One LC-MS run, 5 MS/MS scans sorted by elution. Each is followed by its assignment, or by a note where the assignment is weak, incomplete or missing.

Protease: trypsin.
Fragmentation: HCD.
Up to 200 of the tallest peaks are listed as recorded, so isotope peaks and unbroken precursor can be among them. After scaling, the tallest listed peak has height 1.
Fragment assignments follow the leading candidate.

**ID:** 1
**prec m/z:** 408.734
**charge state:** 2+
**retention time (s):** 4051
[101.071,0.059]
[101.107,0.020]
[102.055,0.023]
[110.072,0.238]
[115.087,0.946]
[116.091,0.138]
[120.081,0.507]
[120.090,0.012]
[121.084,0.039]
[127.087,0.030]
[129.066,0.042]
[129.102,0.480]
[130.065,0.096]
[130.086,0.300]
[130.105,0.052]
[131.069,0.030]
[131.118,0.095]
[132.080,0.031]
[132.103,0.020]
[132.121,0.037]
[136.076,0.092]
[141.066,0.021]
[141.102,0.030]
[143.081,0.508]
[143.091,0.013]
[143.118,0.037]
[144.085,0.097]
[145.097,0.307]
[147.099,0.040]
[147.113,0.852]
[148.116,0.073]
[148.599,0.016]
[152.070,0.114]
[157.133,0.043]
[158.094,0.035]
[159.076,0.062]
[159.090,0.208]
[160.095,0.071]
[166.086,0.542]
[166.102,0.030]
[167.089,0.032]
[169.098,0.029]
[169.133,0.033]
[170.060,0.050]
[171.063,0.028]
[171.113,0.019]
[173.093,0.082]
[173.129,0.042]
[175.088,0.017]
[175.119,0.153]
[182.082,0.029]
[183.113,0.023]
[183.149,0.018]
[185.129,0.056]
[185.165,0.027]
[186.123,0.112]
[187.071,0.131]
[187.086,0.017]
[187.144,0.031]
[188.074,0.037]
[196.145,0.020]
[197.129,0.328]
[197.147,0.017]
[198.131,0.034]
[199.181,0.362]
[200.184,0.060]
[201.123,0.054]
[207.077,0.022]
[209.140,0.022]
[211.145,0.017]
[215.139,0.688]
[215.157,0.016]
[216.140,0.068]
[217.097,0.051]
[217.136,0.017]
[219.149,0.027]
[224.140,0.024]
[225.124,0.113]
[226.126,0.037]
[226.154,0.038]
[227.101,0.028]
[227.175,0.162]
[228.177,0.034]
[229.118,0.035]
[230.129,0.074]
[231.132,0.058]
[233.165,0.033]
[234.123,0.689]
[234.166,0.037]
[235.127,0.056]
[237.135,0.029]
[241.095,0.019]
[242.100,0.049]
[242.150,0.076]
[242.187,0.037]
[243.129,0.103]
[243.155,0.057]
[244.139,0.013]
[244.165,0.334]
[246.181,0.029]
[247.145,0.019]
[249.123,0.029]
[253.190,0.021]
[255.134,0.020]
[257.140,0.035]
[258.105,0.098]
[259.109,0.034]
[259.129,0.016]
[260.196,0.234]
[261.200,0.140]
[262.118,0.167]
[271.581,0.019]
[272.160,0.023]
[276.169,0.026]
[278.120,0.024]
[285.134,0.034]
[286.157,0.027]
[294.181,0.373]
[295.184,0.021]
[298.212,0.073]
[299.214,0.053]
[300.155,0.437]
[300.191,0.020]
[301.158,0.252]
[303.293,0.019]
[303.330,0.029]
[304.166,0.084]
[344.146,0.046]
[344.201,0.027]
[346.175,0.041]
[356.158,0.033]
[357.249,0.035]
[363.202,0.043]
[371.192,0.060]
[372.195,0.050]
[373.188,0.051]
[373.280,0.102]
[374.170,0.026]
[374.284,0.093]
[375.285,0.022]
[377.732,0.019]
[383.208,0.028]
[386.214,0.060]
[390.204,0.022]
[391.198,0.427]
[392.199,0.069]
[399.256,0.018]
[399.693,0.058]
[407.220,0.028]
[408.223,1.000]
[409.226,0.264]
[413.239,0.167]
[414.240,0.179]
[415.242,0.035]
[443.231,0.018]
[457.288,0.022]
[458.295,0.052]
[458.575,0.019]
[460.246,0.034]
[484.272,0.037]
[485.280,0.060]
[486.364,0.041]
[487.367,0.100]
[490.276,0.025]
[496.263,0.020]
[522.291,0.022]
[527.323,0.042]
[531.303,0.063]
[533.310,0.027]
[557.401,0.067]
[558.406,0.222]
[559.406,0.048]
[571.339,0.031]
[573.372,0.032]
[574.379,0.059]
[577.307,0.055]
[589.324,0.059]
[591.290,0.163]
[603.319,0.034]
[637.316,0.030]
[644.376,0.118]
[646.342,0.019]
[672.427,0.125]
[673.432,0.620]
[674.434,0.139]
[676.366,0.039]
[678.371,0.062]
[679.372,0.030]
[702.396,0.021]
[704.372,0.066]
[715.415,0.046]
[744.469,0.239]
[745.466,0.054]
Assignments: imm K 101.11, y1-H2O 129.10, y1-NH3 130.09, y1-H2O isotope 130.11, a2 145.10, y1 147.11, y1 isotope 148.12, imm W 159.09, b2 173.09, y2-H2O 226.15, y2 244.17, y3 357.25, y4 458.30, y5 644.38, y6 715.42
What it could be:
#1 TAWTLPK (highly likely, 95%)

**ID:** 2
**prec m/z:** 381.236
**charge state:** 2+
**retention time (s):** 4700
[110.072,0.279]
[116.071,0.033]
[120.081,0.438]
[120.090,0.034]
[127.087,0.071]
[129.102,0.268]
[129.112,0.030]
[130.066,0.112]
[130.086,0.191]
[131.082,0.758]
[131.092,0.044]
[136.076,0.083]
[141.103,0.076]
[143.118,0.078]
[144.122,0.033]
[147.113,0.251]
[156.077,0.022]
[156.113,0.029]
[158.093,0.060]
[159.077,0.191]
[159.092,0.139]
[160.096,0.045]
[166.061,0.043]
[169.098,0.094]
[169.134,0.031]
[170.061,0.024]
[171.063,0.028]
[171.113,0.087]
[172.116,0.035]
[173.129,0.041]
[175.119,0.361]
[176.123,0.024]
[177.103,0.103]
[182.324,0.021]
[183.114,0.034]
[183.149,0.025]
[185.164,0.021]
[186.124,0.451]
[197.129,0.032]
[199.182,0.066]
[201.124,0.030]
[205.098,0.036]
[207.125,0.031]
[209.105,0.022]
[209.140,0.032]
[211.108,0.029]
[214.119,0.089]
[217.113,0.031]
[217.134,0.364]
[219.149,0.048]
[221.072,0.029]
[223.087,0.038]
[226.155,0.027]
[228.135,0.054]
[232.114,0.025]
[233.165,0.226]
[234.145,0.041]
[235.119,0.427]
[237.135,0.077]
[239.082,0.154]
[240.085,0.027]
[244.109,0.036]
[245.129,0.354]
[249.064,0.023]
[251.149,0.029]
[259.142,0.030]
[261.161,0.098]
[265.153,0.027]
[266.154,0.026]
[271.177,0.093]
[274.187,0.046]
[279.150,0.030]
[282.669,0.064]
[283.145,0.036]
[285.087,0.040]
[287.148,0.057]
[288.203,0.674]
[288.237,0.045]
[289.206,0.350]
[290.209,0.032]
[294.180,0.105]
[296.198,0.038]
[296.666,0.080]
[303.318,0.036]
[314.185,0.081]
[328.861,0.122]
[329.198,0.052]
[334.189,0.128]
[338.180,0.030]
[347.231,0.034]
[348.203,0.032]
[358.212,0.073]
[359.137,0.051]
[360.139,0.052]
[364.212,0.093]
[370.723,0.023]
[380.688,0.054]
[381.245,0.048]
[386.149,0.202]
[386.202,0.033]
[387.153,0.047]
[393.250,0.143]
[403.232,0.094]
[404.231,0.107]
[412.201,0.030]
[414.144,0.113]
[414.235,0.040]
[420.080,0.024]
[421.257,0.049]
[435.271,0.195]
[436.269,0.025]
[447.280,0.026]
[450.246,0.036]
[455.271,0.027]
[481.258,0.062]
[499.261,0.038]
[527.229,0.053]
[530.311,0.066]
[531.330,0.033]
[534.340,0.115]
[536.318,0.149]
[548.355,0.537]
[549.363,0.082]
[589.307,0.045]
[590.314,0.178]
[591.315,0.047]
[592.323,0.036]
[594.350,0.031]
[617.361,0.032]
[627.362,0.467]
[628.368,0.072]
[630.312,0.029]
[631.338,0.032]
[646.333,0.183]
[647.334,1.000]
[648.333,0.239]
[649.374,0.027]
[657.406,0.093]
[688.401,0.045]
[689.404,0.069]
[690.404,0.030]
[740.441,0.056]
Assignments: -
What it could be: not identified

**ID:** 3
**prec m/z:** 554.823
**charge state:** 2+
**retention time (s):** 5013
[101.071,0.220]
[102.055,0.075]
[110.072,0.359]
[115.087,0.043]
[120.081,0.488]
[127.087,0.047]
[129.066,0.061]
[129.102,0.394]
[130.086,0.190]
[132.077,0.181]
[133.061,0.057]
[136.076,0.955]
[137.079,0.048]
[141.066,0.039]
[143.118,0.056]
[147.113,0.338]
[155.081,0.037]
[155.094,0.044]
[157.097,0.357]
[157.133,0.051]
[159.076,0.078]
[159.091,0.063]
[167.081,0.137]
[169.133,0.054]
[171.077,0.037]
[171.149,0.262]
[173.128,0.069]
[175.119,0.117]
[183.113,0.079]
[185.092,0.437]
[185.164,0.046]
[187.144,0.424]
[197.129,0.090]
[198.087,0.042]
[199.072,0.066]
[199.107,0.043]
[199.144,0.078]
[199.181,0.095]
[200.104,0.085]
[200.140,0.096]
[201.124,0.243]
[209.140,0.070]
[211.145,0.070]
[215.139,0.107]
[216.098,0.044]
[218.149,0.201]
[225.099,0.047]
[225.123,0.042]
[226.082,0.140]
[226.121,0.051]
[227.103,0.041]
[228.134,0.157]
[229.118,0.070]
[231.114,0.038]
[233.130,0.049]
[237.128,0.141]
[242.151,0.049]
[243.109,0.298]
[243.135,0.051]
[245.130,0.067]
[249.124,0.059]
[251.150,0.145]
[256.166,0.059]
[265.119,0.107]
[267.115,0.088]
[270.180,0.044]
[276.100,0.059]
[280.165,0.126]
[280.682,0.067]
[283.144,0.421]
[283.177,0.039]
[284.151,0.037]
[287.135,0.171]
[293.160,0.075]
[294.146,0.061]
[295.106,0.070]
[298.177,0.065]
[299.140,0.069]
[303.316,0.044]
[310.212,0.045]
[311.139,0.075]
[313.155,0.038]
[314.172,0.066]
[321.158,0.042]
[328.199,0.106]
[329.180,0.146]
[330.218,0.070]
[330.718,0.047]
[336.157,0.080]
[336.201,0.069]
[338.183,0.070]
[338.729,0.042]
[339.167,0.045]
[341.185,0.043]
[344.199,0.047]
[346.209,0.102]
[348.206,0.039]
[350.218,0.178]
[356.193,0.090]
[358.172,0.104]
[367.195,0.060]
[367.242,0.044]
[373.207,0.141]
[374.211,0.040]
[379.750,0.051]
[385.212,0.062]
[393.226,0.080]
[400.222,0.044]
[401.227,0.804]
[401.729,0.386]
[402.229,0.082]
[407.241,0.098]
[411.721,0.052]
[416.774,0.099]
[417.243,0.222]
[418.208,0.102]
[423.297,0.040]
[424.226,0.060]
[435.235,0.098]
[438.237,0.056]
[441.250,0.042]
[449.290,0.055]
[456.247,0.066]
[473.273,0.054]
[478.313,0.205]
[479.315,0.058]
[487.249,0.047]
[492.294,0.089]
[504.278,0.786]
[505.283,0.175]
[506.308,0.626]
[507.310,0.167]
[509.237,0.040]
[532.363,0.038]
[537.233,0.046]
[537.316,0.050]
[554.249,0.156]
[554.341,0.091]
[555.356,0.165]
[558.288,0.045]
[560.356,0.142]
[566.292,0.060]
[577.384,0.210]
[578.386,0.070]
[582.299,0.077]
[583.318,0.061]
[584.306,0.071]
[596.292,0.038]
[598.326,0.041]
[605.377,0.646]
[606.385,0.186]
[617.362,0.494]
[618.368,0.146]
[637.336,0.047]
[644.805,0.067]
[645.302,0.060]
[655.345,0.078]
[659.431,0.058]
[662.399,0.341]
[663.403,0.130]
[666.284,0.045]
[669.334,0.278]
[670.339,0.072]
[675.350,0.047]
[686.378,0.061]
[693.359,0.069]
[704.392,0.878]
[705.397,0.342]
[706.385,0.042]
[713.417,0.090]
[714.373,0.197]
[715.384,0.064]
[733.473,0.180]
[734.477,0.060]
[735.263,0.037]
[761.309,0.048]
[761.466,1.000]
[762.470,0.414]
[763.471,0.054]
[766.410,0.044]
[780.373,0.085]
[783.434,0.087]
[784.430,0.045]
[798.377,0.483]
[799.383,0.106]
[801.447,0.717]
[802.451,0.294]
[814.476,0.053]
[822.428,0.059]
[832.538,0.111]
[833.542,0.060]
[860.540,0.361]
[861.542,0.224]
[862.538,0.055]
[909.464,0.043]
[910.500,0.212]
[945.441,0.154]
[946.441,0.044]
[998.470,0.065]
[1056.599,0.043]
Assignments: -
What it could be: no confident match

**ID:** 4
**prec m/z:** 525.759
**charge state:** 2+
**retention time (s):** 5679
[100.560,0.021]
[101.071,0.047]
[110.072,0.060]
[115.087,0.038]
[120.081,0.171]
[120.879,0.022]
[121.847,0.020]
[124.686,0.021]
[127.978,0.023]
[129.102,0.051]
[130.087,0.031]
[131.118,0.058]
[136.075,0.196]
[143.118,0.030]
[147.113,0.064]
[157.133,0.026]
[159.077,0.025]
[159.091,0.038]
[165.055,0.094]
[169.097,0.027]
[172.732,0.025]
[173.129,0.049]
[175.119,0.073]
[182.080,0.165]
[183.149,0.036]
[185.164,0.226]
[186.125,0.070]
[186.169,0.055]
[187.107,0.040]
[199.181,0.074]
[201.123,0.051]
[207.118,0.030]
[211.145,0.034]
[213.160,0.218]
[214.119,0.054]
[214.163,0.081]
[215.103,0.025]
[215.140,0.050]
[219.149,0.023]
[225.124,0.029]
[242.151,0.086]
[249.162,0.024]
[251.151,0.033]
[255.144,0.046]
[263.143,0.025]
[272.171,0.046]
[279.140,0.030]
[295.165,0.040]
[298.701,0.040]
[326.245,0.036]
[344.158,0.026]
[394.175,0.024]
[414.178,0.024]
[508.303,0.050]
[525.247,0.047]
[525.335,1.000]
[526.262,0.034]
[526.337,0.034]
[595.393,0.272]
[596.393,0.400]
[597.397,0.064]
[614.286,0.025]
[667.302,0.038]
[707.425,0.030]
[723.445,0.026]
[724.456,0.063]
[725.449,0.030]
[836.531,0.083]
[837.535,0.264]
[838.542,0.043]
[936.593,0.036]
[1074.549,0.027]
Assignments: -
What it could be: not identified

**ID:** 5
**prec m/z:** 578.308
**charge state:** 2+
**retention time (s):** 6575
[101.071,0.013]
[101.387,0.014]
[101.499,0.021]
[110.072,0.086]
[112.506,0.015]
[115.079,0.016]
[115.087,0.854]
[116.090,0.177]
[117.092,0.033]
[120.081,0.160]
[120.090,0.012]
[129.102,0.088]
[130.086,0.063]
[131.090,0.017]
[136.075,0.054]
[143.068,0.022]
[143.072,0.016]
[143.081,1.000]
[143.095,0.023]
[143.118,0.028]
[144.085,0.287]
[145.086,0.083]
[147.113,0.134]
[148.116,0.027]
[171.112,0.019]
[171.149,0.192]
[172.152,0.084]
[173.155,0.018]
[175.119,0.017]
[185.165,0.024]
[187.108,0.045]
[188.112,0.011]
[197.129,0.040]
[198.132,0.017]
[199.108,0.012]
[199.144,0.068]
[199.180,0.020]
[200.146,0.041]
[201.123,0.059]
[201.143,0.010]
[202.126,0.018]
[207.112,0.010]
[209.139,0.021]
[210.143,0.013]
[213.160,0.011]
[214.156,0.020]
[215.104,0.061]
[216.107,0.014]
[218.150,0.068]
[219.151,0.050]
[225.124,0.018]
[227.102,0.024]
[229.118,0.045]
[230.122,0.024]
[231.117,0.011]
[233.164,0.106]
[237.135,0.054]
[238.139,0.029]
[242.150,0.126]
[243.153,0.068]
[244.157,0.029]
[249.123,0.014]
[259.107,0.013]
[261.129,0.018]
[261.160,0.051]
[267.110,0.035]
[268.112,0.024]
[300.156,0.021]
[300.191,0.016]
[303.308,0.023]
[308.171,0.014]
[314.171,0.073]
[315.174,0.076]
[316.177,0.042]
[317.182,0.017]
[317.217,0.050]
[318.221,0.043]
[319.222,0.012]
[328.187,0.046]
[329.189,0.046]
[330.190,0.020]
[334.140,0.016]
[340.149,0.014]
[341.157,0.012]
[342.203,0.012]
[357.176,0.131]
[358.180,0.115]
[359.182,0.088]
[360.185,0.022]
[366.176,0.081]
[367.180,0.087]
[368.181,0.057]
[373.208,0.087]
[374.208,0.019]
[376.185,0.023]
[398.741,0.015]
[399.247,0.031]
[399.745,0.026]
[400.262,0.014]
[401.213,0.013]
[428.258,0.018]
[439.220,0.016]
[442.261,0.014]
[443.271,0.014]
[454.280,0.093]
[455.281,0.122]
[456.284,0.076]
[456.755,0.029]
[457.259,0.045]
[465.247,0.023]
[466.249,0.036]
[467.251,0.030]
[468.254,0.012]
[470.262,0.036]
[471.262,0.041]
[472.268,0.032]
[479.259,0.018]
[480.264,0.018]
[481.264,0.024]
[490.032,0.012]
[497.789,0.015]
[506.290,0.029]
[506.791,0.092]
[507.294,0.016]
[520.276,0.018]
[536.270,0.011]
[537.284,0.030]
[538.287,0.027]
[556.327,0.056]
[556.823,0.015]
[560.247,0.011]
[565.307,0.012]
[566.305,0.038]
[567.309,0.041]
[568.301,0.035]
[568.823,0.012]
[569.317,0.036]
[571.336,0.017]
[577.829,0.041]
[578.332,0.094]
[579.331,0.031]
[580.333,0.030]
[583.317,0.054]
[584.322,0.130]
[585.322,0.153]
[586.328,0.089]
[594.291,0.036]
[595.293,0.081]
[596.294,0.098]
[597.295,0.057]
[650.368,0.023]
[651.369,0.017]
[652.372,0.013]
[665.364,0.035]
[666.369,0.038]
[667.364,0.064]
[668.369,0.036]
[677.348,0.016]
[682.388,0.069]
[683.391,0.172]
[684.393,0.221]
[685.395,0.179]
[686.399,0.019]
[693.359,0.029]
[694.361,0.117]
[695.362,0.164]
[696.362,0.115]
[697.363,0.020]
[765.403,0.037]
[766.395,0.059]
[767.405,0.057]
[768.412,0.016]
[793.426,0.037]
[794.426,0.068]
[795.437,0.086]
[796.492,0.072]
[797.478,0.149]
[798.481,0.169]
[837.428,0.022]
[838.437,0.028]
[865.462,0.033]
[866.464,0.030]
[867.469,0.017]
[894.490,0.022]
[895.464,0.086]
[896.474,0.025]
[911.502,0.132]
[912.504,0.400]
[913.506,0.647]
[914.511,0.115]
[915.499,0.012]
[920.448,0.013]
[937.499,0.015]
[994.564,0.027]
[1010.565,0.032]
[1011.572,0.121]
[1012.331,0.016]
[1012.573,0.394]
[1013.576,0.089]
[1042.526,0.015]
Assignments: -
What it could be: no reliable match